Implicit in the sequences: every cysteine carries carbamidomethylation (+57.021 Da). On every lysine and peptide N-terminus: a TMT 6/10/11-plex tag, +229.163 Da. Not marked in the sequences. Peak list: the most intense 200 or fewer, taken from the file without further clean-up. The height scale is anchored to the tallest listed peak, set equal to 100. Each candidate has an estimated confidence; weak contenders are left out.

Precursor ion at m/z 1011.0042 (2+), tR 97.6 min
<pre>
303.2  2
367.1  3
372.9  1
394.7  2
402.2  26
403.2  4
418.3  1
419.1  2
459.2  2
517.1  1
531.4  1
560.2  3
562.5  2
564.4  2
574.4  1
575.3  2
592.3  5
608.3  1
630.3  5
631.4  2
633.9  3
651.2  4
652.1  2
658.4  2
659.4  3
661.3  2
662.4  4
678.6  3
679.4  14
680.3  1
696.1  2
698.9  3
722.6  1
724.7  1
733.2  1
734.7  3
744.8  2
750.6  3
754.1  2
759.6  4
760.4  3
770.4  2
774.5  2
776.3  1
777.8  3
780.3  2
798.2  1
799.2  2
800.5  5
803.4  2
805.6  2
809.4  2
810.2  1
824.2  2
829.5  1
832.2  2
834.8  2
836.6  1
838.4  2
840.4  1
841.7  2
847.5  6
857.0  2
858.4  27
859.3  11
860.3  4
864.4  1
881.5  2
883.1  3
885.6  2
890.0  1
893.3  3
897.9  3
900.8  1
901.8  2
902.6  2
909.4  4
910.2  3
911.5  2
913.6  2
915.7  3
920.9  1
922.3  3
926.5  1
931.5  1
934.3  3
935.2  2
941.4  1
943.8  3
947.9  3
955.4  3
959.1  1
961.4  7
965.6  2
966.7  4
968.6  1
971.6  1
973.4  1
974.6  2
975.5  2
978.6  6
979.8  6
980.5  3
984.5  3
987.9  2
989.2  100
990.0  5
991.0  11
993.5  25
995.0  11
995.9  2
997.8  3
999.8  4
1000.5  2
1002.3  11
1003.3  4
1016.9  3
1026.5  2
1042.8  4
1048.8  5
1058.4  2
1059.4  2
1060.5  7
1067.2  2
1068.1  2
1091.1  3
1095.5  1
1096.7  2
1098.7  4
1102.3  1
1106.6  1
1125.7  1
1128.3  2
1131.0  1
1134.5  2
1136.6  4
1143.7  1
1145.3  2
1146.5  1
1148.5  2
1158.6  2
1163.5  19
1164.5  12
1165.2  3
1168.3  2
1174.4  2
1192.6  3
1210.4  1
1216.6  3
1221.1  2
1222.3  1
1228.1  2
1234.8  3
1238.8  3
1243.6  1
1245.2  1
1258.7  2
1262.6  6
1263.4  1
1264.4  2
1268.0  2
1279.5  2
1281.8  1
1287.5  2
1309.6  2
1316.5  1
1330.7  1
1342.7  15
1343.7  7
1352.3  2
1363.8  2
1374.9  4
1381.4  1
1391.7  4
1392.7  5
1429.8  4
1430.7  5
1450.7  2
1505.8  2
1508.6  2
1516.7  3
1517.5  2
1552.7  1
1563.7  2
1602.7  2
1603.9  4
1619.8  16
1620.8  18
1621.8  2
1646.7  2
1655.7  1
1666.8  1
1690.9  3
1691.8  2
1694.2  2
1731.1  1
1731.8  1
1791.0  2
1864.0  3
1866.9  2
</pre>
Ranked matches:
  TSSSSPANSDVEIDGIGR, probability 99%
Mods: only the fixed ones
Formula: C79[13C]4H138N23[15N]O34
Precursor error: +1.3 ppm
Matched intensity: 33%
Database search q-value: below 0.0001
Source protein: Zinc finger C3H1 domain-containing protein (ZFC3H1, O60293)
Residues the ladder does not order: P6-A7, S9-D10, I13-D14, G15-R18
Interpreted peaks: a1 303.2 | y4 402.2 | y4 isotope 403.2 | a4 564.4 | b4 592.3 | y6 630.3 | y6 isotope 631.4 | b5-H2O 661.3 | b5 679.4 | b5 isotope 680.3 | b7 847.5 | y8 858.4 | y8 isotope 859.3 | y9-H2O 955.4 | b8 961.4 | precursor-H2O 2+ 1002.3 | y10 1060.5 | b10 1163.5 | b10 isotope 1164.5 | b11 1262.6 | b11 isotope 1263.4 | y13 1342.7 | y13 isotope 1343.7 | b12 1391.7 | b12 isotope 1392.7 | y14 1429.8 | y15 1516.7 | y15 isotope 1517.5 | b14 1619.8 | b14 isotope 1620.8 | y17 1690.9 | y17 isotope 1691.8

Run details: Source species: Homo sapiens. For digestion, trypsin was used. Acquired on Orbitrap Fusion with CID. MS2 resolution: low (0.5 m/z tolerance).